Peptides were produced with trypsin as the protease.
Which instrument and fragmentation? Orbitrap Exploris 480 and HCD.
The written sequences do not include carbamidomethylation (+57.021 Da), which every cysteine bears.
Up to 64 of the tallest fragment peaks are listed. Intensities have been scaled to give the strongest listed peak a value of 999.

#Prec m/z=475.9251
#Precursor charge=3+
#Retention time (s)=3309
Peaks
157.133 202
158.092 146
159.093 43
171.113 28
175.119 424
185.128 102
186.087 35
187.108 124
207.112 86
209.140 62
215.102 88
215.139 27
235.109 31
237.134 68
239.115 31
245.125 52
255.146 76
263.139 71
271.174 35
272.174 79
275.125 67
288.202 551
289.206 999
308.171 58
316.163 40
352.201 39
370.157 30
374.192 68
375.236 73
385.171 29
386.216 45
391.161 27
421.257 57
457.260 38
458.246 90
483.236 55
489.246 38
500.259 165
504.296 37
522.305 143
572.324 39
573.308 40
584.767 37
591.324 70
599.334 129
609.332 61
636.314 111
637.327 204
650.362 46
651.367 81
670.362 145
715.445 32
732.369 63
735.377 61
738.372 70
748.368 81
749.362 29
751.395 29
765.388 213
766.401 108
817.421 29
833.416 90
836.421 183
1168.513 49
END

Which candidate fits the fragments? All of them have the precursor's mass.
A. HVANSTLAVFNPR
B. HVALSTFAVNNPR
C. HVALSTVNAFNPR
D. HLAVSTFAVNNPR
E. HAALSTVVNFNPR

HVALSTFAVNNPR, choice B.

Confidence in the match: highly likely
Labelled peaks:
- y1-NH3, 158.09
- y1, 175.12
- a2, 209.14
- b2, 237.13
- y2-NH3, 255.15
- y2, 272.17
- b3, 308.17
- y3, 386.22
- b4, 421.26
- y4-NH3, 483.24
- y4, 500.26
- b6-H2O, 591.32
- y5, 599.33
- b6, 609.33
- y6, 670.36
- y7, 817.42